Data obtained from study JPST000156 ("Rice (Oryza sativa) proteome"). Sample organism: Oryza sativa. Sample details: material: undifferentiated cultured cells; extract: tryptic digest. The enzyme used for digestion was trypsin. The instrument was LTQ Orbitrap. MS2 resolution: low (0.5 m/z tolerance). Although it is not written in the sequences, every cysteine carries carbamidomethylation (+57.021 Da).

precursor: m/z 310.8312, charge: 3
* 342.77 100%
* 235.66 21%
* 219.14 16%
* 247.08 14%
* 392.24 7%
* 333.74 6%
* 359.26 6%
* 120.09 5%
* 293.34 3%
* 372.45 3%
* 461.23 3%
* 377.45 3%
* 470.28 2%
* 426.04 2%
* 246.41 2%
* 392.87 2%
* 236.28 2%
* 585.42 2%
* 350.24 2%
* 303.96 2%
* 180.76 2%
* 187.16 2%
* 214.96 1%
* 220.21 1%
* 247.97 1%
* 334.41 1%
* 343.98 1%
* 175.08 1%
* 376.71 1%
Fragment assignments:
470.28: y4
235.66: y4++
585.42: y5 +D
293.34: y5++
342.77: y6++ +V
392.24: y7++ +V
247.08: b2 +FV
461.23: b4 +VD
219.14: a2
Possible sequences:
1. FVVDSHAR (confident)
Modified residues: none
Elemental formula: C41H63N13O12
Calculated mass: 929.4719 Da
Mass error: -0.2 ppm
Protein match: DNA replication licensing factor MCM2 (MCM2, Q2R482)
Location: 729-736
Organism: Oryza sativa